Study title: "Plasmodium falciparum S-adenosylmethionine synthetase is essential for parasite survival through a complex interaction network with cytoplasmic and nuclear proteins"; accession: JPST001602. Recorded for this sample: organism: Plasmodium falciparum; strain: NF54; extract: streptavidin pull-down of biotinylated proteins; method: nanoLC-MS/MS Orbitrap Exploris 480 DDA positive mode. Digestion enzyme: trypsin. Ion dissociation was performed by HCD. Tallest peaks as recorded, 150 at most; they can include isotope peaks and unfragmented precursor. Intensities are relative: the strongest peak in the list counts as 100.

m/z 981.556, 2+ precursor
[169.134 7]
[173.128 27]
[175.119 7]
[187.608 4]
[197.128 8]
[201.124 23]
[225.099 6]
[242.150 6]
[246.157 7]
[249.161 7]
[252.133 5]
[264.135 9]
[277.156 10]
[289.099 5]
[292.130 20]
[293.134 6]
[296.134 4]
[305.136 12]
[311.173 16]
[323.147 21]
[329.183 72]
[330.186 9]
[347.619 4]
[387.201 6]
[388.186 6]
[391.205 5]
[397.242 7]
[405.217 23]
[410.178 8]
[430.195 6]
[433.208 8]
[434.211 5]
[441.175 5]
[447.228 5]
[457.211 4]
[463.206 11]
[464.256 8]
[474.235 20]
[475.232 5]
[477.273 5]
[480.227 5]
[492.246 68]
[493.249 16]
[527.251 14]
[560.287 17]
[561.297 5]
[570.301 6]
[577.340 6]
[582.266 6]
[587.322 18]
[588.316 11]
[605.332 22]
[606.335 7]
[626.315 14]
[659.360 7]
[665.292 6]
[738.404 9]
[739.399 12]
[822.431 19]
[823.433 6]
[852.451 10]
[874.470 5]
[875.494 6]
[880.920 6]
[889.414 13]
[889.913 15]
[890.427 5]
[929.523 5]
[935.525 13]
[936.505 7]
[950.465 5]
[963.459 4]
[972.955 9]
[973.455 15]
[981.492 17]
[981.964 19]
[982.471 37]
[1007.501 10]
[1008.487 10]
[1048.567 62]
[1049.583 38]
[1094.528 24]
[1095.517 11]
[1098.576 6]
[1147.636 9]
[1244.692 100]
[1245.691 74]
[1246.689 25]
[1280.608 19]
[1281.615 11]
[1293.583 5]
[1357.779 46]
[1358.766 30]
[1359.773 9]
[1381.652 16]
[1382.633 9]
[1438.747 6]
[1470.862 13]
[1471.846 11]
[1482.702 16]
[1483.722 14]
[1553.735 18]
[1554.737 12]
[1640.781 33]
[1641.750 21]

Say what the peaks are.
[(738.404, "y(6)"), (852.451, "y(7) +N"), (1048.567, "y(9) +PV"), (1147.636, "y(10) +V"), (1244.692, "y(11) +P"), (1357.779, "y(12) +L"), (1470.862, "y(13) +I"), (201.124, "b(2) +SI"), (329.183, "b(3) +Q"), (492.246, "b(4) +Y"), (605.332, "b(5) +I"), (929.523, "y(16)-NH3++"), (311.173, "b(3)-H2O"), (474.235, "b(4)-H2O"), (587.322, "b(5)-H2O"), (173.128, "a(2)"), (577.340, "a(5)"), (169.134, "int(PV-CO)"), (197.128, "int(PV)"), (242.150, "int(IQ)"), (249.161, "int(YI-CO)"), (264.135, "int(QY-CO)"), (277.156, "int(YI)"), (292.130, "int(QY)"), (405.217, "int(IQY)"), (430.195, "int(VNSE)"), (527.251, "int(PVNSE)"), (626.315, "int(PVNSEV)"), (293.134, "int(QY) M+1"), (330.186, "b(3) M+1"), (493.249, "b(4) M+1"), (606.335, "b(5) M+1"), (1245.691, "y(11) M+1"), (1246.689, "y(11) M+2")]

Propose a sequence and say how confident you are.
SIQYILPVPVNSEVLYK
Match confidence: confident
Close rivals: none

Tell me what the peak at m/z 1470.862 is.
m/z 1470.862 represents y(13), namely the last 13 residues (ILPVPVNSEVLYK), charge 1+.

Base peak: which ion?
It is y(11) at m/z 1244.692: the last 11 residues (PVPVNSEVLYK), charge 1+.

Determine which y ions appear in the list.
y6, y7, y9, y10, y11, y12 and y13.